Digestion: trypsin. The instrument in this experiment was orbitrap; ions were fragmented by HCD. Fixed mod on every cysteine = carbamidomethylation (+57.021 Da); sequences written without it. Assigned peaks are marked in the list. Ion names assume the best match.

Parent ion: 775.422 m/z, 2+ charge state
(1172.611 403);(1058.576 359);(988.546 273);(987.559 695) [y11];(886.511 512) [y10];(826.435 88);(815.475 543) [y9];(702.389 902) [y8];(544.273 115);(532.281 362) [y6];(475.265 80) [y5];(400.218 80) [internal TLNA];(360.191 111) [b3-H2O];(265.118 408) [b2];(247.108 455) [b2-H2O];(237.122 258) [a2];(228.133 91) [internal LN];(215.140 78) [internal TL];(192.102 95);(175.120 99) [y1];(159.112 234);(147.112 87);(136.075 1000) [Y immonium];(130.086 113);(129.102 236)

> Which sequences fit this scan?
YTLNATALGLGGAATR (99%)

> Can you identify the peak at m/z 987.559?
Peak m/z 987.559 -> y11: the last 11 residues (TALGLGGAATR), charge 1+.

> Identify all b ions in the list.
b2.

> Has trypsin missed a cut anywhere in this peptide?
Zero missed sites.

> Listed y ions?
y1, y5, y6, y8, y9, y10 and y11.